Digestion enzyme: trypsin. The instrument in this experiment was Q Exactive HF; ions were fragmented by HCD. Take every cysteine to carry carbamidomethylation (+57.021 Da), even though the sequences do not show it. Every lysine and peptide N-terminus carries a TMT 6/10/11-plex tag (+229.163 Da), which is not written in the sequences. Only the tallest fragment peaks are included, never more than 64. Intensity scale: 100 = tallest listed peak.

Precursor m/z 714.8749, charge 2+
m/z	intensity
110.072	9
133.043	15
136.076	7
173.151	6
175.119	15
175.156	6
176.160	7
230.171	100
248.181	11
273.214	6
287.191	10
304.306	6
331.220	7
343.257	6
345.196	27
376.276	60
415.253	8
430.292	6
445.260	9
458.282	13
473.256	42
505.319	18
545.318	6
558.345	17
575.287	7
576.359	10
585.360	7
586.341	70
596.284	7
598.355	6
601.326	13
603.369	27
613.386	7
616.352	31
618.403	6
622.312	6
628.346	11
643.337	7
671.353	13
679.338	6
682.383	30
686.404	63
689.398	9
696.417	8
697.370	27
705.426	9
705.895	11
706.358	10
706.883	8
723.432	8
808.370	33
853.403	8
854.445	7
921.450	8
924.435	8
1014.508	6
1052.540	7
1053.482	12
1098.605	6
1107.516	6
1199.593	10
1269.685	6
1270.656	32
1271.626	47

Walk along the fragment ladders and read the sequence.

Precursor (2+) at m/z 714.8749: neutral mass 1427.735 Da.

Here is the y series, read from the C-terminus and starting from water plus a proton (19.018):
y1 376.276: +357.258 = K(+229.16)
y2 505.319: +129.043 = E
y3 576.359: +71.040 = A
y4 723.432: +147.073 = F
y6 1014.508: +291.076 = a gap that fits C(+57.02) + M (order open)
From the last y ion to the intact peptide (MH+): 414.23 = a gap that fits A + N, or G + Q, after taking off the terminal +229.16 (order open)

b ions: N-terminus first, starting mass one proton (1.007):
b1 287.191: +286.184 = G with the terminal +229.16
b2 415.253: +128.062 = Q
b3 575.287: +160.034 = C(+57.02)
b5 853.403: +278.116 = a gap that fits F + M (order open)
b6 924.435: +71.032 = A
b7 1053.482: +129.047 = E
(MH+ - H2O) less the final b ion: 357.25 = K(+229.16)

The complement of y 723.432 lies 131.03 from b 575.287: M

The matching sequence is GQCMFAEK, which has a calculated mass of 1427.731 Da.

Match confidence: firm, 99%
Assigned peaks: Imm-C(cam) = 133.043, whole tag = 230.171, b1 = 287.191, y1 = 376.276, b2 = 415.253, y2 = 505.319, y3-H2O = 558.345, b3 = 575.287, y3 = 576.359, y4-H2O = 705.426, p-NH3^2 = 706.358, y4 = 723.432, b5 = 853.403, b6 = 924.435, y6 = 1014.508, b7 = 1053.482